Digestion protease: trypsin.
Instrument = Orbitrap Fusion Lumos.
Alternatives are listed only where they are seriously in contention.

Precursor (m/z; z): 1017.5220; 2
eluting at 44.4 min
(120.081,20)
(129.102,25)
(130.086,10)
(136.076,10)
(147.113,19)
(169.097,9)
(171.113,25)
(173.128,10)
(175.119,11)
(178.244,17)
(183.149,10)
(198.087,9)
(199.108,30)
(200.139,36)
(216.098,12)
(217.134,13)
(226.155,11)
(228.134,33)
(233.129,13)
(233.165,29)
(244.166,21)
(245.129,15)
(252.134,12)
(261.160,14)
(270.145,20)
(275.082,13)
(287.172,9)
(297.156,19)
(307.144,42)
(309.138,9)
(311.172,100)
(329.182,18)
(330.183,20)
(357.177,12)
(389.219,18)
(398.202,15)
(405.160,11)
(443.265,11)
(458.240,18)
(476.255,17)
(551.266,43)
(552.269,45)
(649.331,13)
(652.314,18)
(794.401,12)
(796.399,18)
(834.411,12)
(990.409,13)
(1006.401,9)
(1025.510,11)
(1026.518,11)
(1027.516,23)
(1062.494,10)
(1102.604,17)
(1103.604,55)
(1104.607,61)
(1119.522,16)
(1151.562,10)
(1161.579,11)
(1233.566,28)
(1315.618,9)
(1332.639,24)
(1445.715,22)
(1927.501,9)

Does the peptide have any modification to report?
No.

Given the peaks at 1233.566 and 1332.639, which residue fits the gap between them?
Measured gap 99.073 versus residue mass 99.068: a match to valine (V).

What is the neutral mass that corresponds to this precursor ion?
From (m/z − 1.00728) × 2 we get 2033.029 Da.

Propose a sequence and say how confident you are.
FIQSLLVNGHEFFSGNPK (prob. 99%)

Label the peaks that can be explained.
120.081	F immonium
129.102	y1-18
130.086	y1-17
147.113	y1
226.155	y2-18
233.165	a2
244.166	y2
261.160	b2
311.172	internal IQS-18
329.182	internal IQS
389.219	b3
398.202	y4-17
458.240	b4-18
476.255	b4
649.331	y6
796.399	y7
1062.494	y9
1119.522	y10
1233.566	y11
1315.618	y12-17
1332.639	y12
1445.715	y13

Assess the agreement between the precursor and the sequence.
The error is -3.7 ppm, given a calculated m/z of 1017.5258.

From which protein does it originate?
Outer membrane protein beta-barrel domain-containing protein (CTM59_02685, A0A2M8TM88), residues 191 to 208.

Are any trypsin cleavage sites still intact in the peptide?
Count: 0.

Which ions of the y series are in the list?
y1, y2, y6, y7, y9, y10, y11, y12 and y13.